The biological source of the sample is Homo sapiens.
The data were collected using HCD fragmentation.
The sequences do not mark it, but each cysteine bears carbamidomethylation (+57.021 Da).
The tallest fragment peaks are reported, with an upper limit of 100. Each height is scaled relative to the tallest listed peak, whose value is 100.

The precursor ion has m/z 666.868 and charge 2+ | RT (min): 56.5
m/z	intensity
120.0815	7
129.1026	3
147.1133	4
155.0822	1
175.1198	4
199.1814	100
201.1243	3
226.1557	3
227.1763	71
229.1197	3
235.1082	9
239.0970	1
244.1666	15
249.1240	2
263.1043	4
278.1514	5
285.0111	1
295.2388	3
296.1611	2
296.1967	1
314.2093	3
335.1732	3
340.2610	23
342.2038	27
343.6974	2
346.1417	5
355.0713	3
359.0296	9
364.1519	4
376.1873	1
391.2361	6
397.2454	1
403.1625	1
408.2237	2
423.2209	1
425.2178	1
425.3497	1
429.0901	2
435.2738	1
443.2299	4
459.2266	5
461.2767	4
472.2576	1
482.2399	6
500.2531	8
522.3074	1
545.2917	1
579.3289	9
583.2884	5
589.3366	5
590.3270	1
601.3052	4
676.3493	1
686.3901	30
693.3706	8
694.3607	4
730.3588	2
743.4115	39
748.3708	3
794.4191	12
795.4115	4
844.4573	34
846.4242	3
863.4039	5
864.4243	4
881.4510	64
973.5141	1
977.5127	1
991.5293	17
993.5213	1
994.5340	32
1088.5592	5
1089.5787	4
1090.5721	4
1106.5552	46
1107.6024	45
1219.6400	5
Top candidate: LLDFTGPPTFPK
Conf.: 99%
PTMs: none
Bond coverage: 10 of 11
Organism: Homo sapiens
Order taken from the database: P8-T9
Assignments: 147.11 = y1, 244.17 = y2, 391.24 = y3, 589.34 = y5, 686.39 = y6, 343.70 = y6++, 743.41 = y7, 844.46 = y8, 991.53 = y9, 1106.56 = y10, 1219.64 = y11, 227.18 = b2, 342.20 = b3, 590.33 = b5, 129.10 = y1-H2O, 226.16 = y2-H2O, 973.51 = y9-H2O, 199.18 = a2, 314.21 = a3, 155.08 = int GP, 201.12 = int LD-CO, 229.12 = int LD, 235.11 = int DF-CO, 249.12 = int FT, 263.10 = int DF, 278.15 = int PPT-H2O, 296.16 = int PPT, 346.14 = int DFT-H2O, 364.15 = int DFT, 376.19 = int LDF, 443.23 = int PPTF, 120.08 = Imm-F